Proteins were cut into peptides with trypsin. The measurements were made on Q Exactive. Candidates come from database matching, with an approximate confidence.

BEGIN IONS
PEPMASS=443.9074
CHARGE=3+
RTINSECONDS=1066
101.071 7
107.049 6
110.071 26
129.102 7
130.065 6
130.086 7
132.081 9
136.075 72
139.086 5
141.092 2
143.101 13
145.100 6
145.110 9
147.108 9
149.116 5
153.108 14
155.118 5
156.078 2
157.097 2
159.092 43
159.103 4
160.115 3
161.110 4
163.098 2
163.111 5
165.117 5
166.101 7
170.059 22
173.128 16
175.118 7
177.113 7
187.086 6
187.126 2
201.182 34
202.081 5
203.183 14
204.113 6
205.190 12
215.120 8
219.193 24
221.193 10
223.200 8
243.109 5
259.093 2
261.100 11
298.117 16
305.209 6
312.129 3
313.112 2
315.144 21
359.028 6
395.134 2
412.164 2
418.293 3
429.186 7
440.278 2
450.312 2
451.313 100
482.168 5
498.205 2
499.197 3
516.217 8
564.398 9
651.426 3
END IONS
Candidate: WQNSYSIK[+304.2054] - firm, 99%
Mods: an iTRAQ 8-plex tag on K8; Molecular formula: C54[13C]7H92N15[15N]O17; Calculated monoisotopic mass: 1328.7032 Da; Precursor mass error: -2.1 ppm; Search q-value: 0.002
Fragment assignments:
101.071	Q immonium
136.075	Y immonium
159.092	W immonium
202.081	int NS
243.109	int QN
298.117	b2-NH3
305.209	intact tag
315.144	b2
412.164	b3-NH3
429.186	b3
451.313	y1
498.205	b4-H2O
499.197	b4-NH3
516.217	b4
564.398	y2
651.426	y3